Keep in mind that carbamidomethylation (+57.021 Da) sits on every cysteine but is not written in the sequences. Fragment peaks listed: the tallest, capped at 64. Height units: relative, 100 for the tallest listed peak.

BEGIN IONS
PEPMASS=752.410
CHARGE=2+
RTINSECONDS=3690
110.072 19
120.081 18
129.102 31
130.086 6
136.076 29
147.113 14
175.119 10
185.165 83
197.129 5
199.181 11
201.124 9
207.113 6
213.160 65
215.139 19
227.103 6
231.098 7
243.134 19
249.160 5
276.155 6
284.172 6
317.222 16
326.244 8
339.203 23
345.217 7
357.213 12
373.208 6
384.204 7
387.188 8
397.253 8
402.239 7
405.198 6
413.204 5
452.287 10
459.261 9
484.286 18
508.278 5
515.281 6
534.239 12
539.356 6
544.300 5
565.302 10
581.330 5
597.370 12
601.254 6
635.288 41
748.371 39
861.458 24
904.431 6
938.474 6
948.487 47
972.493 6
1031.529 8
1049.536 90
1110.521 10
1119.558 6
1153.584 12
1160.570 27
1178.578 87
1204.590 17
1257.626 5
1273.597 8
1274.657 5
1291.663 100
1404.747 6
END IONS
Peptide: VIIETSLLTEEEK
Estimated probability: 0.99
Next best: nothing close
Modifications: none
Molecular formula: C66H114N14O25
Matched intensity: 67%
Peak assignments: y1-H2O = 129.102 | y1-NH3 = 130.086 | y1 = 147.113 | a2 = 185.165 | int(LT-H2O) = 197.129 | int(SL) = 201.124 | b2 = 213.160 | int(LT) = 215.139 | int(ET) = 231.098 | int(IE) = 243.134 | y2 = 276.155 | b3 = 326.244 | y3-H2O = 387.188 | y3 = 405.198 | y4 = 534.239 | y5 = 635.288 | y6 = 748.371 | y7 = 861.458 | y8 = 948.487 | y9-H2O = 1031.529 | y9 = 1049.536 | y10-H2O = 1160.570 | y10 = 1178.578 | y11 = 1291.663 | y12 = 1404.747

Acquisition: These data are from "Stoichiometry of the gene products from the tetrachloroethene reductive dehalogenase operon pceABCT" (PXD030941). Protease for the digest: trypsin. Recorded on Orbitrap Exploris 480.